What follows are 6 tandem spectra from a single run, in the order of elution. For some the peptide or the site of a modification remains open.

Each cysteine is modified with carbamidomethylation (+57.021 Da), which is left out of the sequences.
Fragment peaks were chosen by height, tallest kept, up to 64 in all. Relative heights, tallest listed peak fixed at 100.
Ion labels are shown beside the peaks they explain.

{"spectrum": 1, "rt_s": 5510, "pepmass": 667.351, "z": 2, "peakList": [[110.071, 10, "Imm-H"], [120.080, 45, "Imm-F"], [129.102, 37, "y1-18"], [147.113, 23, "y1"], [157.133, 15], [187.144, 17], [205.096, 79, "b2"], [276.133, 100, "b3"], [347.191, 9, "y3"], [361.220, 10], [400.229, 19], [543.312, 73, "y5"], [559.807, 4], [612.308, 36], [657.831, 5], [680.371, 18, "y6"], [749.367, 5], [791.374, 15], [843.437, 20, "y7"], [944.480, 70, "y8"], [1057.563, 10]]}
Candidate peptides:
#1 FGAITYHPVAEK isolated at M+1 - secure

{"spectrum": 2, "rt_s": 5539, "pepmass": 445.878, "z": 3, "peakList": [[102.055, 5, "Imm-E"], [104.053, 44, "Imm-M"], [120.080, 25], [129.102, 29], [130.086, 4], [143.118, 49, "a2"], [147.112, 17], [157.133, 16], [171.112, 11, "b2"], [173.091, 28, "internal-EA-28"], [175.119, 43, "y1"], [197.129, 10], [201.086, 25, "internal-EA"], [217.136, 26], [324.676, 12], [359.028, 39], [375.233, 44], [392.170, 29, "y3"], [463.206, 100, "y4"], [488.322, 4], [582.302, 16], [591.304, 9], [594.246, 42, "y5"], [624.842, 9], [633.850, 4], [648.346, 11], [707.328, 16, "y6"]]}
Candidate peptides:
#1 AVEEAQLMAGCR isolated at M+1 - secure

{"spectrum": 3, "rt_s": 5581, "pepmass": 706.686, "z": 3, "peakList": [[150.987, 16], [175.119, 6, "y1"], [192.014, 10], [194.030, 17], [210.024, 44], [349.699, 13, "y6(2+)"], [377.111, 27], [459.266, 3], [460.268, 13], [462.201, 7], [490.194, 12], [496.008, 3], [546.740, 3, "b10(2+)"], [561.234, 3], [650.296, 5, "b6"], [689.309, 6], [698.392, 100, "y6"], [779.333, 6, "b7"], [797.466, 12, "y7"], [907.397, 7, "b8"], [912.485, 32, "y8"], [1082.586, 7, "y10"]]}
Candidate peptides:
#1 ANQHAQEQQGLDVPQNLAR isolated at M+1 - secure

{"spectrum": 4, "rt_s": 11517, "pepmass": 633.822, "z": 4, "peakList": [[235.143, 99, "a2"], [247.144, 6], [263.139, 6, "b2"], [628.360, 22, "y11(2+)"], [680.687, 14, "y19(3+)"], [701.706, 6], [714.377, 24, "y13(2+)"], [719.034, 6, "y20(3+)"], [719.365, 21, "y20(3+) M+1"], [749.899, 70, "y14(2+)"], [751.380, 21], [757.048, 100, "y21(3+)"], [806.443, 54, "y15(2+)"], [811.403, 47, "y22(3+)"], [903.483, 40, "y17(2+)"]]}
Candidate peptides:
#1 VYNDSFGHLAGDEALRQVAEAIR isolated at M+1 - uncertain
#2 VYNDSFGHLAGDEALRQVAEALR isolated at M+1 - outside chance
The I/L forms fit the peaks equally well.

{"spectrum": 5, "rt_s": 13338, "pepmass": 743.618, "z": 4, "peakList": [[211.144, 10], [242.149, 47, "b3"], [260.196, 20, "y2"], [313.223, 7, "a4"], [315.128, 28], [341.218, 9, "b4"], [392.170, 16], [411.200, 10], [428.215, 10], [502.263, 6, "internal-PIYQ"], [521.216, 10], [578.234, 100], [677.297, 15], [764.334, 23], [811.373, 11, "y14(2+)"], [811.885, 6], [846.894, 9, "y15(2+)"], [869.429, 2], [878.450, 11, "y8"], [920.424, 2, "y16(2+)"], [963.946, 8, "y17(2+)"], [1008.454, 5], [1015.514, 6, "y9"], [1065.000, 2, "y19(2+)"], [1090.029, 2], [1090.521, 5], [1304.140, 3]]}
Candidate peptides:
#1 AVAVPIYQTTSFAFDDTQHGADLFDLK isolated at M+1 - probable

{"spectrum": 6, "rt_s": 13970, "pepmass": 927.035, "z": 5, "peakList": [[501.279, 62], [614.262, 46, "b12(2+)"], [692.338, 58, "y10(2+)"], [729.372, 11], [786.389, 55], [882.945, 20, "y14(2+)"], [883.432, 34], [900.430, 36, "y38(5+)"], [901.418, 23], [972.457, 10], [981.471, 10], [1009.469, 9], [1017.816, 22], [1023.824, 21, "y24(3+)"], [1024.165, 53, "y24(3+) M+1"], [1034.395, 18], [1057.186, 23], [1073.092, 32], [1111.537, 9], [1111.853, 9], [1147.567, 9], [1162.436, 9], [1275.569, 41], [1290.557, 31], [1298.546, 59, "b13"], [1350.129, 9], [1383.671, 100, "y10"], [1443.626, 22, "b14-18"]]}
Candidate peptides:
#1 MWDSAHLSGGNAAYVEELYELYLHDPNAVPEEWRTYFQK isolated at M+2 - uncertain
#2 MWDSAHLSGGNAAYVEELYELYLHDPN(deam)AVPEEWRTYFQK isolated at M+1 - outside chance
The extra dalton could be deamidation or an isotope peak.

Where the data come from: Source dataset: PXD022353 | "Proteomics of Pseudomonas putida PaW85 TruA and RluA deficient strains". Material from Pseudomonas putida KT2440 was analysed. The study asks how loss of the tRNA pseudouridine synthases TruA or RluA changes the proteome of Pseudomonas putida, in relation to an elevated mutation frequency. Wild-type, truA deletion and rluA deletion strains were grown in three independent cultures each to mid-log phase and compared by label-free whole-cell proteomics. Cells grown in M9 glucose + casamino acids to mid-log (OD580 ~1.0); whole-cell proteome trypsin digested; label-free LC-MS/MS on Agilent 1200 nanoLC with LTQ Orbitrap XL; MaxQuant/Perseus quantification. Recorded for this sample: strain: PaW85 (KT2440 isogenic); material: whole cells; genotype: rluA deletion; medium: M9 glucose + casamino acids; time: mid-log phase. The protease used was trypsin. MS instrument: LTQ Orbitrap XL.